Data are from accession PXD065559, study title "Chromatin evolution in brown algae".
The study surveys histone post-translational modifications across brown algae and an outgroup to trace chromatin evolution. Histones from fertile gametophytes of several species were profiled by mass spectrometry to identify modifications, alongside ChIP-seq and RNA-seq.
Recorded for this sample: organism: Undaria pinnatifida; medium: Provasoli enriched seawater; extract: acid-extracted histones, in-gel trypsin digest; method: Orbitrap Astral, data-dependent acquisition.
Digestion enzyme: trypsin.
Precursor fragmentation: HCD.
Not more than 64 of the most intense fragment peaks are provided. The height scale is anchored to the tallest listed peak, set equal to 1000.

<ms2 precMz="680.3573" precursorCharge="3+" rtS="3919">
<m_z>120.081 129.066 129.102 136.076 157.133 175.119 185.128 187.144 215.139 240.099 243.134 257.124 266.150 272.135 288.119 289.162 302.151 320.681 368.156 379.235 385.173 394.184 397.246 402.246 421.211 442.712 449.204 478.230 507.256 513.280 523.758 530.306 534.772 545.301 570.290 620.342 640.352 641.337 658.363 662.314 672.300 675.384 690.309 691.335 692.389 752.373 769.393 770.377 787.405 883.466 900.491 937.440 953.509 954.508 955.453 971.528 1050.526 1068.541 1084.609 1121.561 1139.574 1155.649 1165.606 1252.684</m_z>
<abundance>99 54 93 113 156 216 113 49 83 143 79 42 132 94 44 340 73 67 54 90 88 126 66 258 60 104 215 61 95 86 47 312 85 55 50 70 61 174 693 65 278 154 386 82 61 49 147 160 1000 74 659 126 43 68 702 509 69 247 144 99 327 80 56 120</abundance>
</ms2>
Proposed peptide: [+27.9949]-KYEPGSPPALALEQQINR (prob. 0.75); alternatively something else (prob. 0.25)
Explained peaks: 129.102 a_1 | 136.076 Y immonium | 157.133 internal-AL-CO | 175.119 y_1 | 185.128 internal-AL | 215.139 internal-LE-CO | 243.134 internal-LE | 257.124 internal-QQ | 266.150 internal-PPA | 272.135 y_2-NH3 | 289.162 y_2 | 302.151 b_2-H2O | 379.235 internal-PPAL | 394.184 b_7^2 | 402.246 y_3 | 421.211 a_3 | 442.712 b_8^2 | 449.204 b_3 | 478.230 b_9^2 | 507.256 internal-PGSPPA | 513.280 y_4-NH3 | 530.306 y_4 | 534.772 b_10^2 | 570.290 b_11^2 | 641.337 y_5-NH3 | 658.363 y_5 | 662.314 a_6 | 672.300 b_6-H2O | 675.384 y_12^2 | 690.309 b_6 | 769.393 y_6-H2O | 770.377 y_6-NH3 | 787.405 y_6 | 883.466 y_7-NH3 | 900.491 y_7 | 937.440 b_9-H2O | 953.509 y_8-H2O | 954.508 y_8-NH3 | 955.453 b_9 | 971.528 y_8 | 1050.526 b_10-H2O | 1068.541 b_10 | 1084.609 y_9 | 1121.561 b_11-H2O | 1139.574 b_11 | 1155.649 y_10